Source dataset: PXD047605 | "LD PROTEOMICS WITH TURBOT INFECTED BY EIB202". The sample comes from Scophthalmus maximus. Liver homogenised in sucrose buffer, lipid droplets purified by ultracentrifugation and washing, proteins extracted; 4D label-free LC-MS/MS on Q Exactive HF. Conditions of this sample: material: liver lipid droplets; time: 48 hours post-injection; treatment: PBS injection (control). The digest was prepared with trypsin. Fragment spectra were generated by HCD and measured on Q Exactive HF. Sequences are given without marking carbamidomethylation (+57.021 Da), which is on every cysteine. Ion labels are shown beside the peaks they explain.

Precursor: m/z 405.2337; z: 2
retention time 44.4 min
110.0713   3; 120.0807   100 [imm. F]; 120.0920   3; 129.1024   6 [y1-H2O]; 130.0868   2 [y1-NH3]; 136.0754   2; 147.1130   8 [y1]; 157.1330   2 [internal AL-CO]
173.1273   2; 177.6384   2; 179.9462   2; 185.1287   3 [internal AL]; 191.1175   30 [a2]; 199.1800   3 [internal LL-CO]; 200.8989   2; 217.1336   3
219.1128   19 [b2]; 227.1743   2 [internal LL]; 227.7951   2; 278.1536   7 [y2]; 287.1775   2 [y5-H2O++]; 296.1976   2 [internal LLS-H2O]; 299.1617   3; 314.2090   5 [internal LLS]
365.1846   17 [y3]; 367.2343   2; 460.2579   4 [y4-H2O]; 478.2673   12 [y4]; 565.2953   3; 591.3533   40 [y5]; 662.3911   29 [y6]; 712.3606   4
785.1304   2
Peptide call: FALLSMK (99%)
Molecular formula: C38H64N8O9S | Theoretical neutral mass: 808.4517 Da | Precursor mass error: +1.4 ppm | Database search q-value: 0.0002 | Observed mass: 808.453 Da | Order taken from the database: none